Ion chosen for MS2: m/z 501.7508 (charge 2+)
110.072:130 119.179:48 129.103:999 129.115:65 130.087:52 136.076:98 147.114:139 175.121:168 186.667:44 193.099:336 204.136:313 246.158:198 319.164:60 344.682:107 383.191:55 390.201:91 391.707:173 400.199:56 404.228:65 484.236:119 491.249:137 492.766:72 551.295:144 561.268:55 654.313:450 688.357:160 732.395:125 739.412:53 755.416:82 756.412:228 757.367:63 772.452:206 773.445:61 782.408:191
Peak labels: y1 147.11 | y2 204.14 | y3 319.16 | y4 390.20 | y5 491.25 | y6 654.31 | y7 782.41 | y7^2 391.71 | y1-H2O 129.10 | y1-NH3 130.09 | y7-NH3^2 383.19 | a2 193.10 | imm Y 136.08
Putative peptide: GYKYTADGK
How sure: 0.99
Molecular formula: C45H67N11O15; Intensity explained: 58%; Bonds covered: 7 of 8; Specificity: one end was not made by the enzyme; Residues whose order the peaks leave open: G1-Y2

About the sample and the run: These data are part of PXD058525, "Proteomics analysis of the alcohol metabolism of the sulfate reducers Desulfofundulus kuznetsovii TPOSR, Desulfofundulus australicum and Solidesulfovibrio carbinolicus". The sample: material: cells; genotype: wild type; treatment: electron donor: ethanol; dose: 20 mM; medium: sulfate basal medium with cobalt and vitamin B12; time: mid-exponential phase. Proteolysis: trypsin. Recorded with HCD fragmentation (instrument: Orbitrap Exploris 480).